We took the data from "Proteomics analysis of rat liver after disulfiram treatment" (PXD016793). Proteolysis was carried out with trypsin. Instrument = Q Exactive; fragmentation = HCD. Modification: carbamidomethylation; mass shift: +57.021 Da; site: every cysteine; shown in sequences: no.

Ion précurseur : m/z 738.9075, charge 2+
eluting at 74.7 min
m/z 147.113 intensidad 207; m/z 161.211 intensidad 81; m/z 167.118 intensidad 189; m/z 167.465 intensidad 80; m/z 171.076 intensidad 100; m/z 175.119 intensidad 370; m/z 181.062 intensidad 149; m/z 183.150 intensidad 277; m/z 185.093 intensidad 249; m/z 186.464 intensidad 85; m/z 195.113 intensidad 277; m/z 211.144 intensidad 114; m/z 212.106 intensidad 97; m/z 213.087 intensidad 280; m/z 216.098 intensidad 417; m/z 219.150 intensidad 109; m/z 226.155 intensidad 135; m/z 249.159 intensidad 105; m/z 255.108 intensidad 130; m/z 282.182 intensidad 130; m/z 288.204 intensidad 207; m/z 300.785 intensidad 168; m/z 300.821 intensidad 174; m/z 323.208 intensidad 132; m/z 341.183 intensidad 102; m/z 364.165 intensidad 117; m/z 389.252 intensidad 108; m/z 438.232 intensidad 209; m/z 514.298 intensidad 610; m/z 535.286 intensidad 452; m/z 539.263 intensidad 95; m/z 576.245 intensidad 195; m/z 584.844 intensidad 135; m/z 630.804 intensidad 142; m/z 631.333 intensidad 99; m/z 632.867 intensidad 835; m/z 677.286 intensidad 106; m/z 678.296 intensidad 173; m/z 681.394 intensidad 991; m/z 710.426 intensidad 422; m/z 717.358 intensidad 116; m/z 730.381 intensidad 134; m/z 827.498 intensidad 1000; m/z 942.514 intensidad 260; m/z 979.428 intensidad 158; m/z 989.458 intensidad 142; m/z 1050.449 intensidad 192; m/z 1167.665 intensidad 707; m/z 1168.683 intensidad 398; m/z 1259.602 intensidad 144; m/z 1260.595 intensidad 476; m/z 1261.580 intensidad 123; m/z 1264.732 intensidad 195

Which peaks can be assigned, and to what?
175.119 [y1+] | 288.204 [y2+] | 389.252 [y3+] | 827.498 [y7+] | 942.514 [y8+] | 1167.665 [y10+] | 1264.732 [y11+] | 632.867 [y11++] | 681.394 [y12++] | 213.087 [b2+] | 535.286 [b5+] | 185.093 [a2+] | 167.118 [int PP-CO] | 195.113 [int PP] | 226.155 [int PK] | 323.208 [int PPK] | 341.183 [int PKD] | 438.232 [int PPKD]

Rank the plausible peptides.
DPPPKDPVIETIR (confidence 99%)